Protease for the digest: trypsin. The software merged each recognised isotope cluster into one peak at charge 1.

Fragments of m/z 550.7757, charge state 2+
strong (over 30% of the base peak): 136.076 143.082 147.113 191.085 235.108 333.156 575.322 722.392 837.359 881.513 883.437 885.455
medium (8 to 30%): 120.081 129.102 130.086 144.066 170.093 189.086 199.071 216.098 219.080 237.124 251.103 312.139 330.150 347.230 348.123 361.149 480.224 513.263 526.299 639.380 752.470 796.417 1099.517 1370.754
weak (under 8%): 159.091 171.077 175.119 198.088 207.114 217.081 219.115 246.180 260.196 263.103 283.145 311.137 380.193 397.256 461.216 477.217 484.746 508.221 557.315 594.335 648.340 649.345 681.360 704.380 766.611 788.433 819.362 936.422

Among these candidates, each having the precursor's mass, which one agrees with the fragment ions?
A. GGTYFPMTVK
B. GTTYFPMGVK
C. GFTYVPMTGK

A, i.e. GGTYFPMTVK. b and y ions matched in the spectrum: 7 for A, 2 for B and 1 for C.

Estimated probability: 0.99
Labelled peaks: 120.081 [imm F]; 129.102 [y1-H2O]; 130.086 [y1-NH3]; 136.076 [imm Y]; 147.113 [y1]; 198.088 [b3-H2O]; 216.098 [b3]; 246.180 [y2]; 283.145 [int(YF-CO)]; 311.137 [int(YF)]; 312.139 [int(PMT-H2O)]; 330.150 [int(PMT)]; 347.230 [y3]; 361.149 [b4-H2O]; 477.217 [int(FPMT)]; 484.746 [y8-H2O++]; 508.221 [b5-H2O]; 513.263 [y9-H2O++]; 557.315 [y5-H2O]; 575.322 [y5]; 704.380 [y6-H2O]; 722.392 [y6]; 837.359 [b8-H2O]; 885.455 [y7]; 936.422 [b9-H2O]